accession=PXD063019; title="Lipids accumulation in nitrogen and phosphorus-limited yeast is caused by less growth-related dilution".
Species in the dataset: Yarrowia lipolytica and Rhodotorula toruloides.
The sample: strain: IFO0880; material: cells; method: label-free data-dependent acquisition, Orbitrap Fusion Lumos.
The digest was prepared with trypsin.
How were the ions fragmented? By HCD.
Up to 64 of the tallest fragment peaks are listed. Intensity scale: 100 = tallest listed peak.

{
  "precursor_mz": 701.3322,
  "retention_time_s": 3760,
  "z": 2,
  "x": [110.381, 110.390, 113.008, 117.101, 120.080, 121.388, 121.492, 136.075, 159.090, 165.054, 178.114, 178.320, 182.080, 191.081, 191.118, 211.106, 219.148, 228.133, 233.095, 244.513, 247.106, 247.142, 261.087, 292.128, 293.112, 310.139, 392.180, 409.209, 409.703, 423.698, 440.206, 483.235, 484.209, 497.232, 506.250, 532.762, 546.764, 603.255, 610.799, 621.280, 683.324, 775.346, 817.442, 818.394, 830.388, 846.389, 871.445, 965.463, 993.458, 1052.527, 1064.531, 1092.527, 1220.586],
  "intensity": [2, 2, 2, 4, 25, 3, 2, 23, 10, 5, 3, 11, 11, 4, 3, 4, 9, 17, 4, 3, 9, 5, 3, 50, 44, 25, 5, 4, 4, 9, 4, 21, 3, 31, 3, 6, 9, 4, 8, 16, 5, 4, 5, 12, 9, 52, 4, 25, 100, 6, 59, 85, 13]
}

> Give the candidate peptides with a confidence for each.
YWRDPGAFVQY - 0.99

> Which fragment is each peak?
182.08 = y1; 310.14 = y2; 409.21 = y3; 1052.53 = y9; 506.25 = b3; 621.28 = b4; 775.35 = b6; 846.39 = b7; 423.70 = b7++; 993.46 = b8; 497.23 = b8++; 1092.53 = b9; 546.76 = b9++; 1220.59 = b10; 610.80 = b10++; 292.13 = y2-H2O; 293.11 = y2-NH3; 392.18 = y3-NH3; 818.39 = a7; 965.46 = a8; 1064.53 = a9; 219.15 = internal FV-CO; 228.13 = internal VQ; 247.14 = internal FV; 120.08 = imm(F); 136.08 = imm(Y); 159.09 = imm(W)

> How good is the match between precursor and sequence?
The deviation from the calculated m/z of 701.3329 is -1.1 ppm.

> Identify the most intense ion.
m/z 993.458 is b8: the first 8 residues (YWRDPGAF), charge 1+.